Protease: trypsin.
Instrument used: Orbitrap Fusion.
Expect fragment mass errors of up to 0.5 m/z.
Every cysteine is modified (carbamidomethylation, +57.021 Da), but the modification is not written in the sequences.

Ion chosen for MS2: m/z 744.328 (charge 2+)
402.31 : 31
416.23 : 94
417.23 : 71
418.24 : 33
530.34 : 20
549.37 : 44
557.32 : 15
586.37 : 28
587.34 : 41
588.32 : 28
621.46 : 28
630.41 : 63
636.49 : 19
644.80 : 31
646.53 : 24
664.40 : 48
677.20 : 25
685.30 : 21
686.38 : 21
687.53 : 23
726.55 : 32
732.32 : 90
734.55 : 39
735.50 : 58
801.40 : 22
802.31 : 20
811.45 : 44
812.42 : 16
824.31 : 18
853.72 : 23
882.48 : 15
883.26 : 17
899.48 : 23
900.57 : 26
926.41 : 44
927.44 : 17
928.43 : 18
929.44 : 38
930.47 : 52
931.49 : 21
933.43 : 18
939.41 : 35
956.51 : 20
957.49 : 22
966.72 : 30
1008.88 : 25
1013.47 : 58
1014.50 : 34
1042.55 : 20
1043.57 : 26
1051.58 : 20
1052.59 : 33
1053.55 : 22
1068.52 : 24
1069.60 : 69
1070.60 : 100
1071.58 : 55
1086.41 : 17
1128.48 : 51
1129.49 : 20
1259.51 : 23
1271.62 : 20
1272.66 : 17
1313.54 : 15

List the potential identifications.
LDMDSDFDFGAVR, 99%

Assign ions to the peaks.
630.41 = y11 2+; 735.50 = precursor-H2O 2+; 1013.47 = y9; 1128.48 = y10; 664.40 = y6; 549.37 = y5; 926.41 = y8; 811.45 = y7; 939.41 = b8; 1014.50 = y9 13C; 402.31 = y4; 677.20 = b6; 1068.52 = b9-H2O; 1259.51 = y11; 1129.49 = y10 13C; 824.31 = b7; 1086.41 = b9; 927.44 = y8 13C; 812.42 = y7 13C; 1313.54 = b12

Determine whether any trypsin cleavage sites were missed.
It has none.

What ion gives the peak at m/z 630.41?
m/z 630.41 is identified as y11 2+, representing the last 11 residues (MDSDFDFGAVR), charge 2+.

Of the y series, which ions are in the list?
y4, y5, y6, y7, y8, y9, y10 and y11.

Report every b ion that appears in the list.
b6, b7, b8, b9 and b12.